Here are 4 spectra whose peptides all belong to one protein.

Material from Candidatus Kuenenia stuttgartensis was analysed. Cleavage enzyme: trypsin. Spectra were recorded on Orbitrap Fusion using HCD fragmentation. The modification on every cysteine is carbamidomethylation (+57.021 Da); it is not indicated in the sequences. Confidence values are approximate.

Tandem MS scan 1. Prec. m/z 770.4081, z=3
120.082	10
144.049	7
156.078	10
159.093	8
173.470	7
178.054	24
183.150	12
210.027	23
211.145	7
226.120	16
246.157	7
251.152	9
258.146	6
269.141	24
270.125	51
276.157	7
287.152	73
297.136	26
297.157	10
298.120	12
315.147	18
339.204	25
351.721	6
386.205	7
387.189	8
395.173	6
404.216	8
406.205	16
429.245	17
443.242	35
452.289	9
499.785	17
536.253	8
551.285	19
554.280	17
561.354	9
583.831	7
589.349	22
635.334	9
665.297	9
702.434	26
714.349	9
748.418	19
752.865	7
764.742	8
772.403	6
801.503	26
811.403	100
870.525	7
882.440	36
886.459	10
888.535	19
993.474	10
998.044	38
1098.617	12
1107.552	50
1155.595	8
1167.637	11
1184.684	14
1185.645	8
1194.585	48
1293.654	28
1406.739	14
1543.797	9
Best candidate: QWPIQLHLVSPQAPYFQEK, 99%
Peak annotations:
imm. F 120.08
imm. W 159.09
internal-PI-CO 183.15
internal-PI 211.15
internal-PQ 226.12
internal-LH 251.15
y2-H2O 258.15
y2 276.16
a2 287.15
b2-H2O 297.14
internal-PQA 297.16
b2-NH3 298.12
b2 315.15
internal-PIQ 339.20
y3-H2O 386.21
y3-NH3 387.19
b3-NH3 395.17
y3 404.22
y6++ 406.21
b7-H2O++ 443.24
internal-PIQL 452.29
b8-H2O++ 499.79
internal-PYFQ 536.25
y4 551.29
y9++ 554.28
internal-PIQLH 589.35
b5-H2O 635.33
internal-PYFQE 665.30
internal-PIQLHL 702.43
y5 714.35
b6-H2O 748.42
p-NH3+++ 764.74
y13++ 772.40
y6 811.40
y7 882.44
b7-NH3 886.46
y8-NH3 993.47
y17++ 998.04
b9-NH3 1098.62
y9 1107.55
b10-NH3 1185.65
y10 1194.59
y11 1293.65
y12 1406.74
y13 1543.80

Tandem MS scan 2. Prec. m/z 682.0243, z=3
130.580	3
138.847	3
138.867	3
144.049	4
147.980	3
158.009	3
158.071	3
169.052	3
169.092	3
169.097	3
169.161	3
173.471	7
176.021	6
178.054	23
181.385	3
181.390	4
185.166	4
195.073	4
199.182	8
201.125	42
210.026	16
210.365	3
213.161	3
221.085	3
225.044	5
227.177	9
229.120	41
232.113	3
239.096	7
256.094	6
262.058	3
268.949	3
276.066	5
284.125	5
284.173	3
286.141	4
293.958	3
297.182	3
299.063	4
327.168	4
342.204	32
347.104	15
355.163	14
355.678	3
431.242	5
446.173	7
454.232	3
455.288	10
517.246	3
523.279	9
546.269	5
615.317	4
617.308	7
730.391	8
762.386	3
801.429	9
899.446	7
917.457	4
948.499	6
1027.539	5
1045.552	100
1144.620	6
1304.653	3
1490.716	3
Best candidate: DILLVADCVPFALADFHK, 99%
Peak annotations:
internal-LV-CO 185.17
internal-IL-CO 199.18
a2 201.13
internal-LV 213.16
internal-IL 227.18
b2 229.12
internal-DC 276.07
y2 284.17
internal-VAD 286.14
b3 342.20
internal-ADC 347.10
y3 431.24
internal-VADC 446.17
b4 455.29
y9++ 523.28
y4 546.27
internal-PFALAD 615.32
y5 617.31
y6 730.39
y7 801.43
y8 948.50
y9-H2O 1027.54
y9 1045.55
y10 1144.62
y11 1304.65
y13 1490.72

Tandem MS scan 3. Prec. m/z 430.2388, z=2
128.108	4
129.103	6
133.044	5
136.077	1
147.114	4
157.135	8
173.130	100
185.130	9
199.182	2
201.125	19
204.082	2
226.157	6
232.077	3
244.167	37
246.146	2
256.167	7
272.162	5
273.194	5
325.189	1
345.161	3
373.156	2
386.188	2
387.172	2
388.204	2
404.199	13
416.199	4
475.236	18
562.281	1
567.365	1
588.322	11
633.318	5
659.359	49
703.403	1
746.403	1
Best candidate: SIAIACPK, 99%
Peak annotations:
y1-H2O 129.10
imm. C(cam) 133.04
y1 147.11
internal-IA-CO 157.14
a2 173.13
internal-IA 185.13
b2 201.13
internal-AC-CO 204.08
y2-H2O 226.16
internal-AC 232.08
y2 244.17
internal-AIA 256.17
b3 272.16
internal-IAC 345.16
y3-H2O 386.19
y3-NH3 387.17
y3 404.20
internal-AIAC 416.20
y4 475.24
y5 588.32
y6 659.36

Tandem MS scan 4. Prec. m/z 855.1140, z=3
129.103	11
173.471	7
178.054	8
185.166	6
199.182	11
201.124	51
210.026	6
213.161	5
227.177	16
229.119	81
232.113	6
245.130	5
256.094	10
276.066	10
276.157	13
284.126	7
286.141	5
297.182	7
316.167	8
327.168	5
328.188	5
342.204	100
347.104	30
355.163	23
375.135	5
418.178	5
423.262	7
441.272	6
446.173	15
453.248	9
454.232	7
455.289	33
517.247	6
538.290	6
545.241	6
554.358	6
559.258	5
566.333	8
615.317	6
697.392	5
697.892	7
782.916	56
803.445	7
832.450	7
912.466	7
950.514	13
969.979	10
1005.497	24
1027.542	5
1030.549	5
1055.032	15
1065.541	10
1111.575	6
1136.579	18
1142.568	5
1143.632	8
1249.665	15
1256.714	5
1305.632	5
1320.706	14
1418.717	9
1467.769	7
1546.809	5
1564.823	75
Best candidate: DILLVADCVPFALADFHKDYLK, 99%
Peak annotations:
y1-H2O 129.10
internal-LV-CO 185.17
internal-IL-CO 199.18
a2 201.12
internal-LV 213.16
internal-IL 227.18
b2 229.12
internal-PF 245.13
internal-DC 276.07
internal-VAD 286.14
internal-PFA 316.17
b3 342.20
internal-ADC 347.10
internal-DCV 375.14
y3 423.26
internal-VADC 446.17
b4 455.29
y4 538.29
b5 554.36
internal-PFALAD 615.32
y13++ 782.92
y6 803.45
y14++ 832.45
y15++ 912.47
y7 950.51
y16++ 969.98
y17++ 1005.50
y18++ 1055.03
y8 1065.54
y19++ 1111.58
y9 1136.58
y10 1249.67
y11 1320.71
y12 1467.77
y13-H2O 1546.81
y13 1564.82
Probable second peptide in the scan: TTLHIIDQLVDAIKE, 2+, precursor 854.98. Ions: y2 276.16, b4 453.25, b5 566.33, y9 1030.55, y10 1143.63, y11 1256.71

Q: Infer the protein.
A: 4Fe-4S ferredoxin (KsCSTR_40350, Q1Q7P0, Kuenenia stuttgartiensis).

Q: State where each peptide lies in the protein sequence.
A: QWPIQLHLVSPQAPYFQEK (32-50), DILLVADCVPFALADFHK (51-68), DILLVADCVPFALADFHKDYLK (51-72), SIAIACPK (75-82).

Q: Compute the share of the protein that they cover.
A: 32% coverage, from 49 of 153 residues.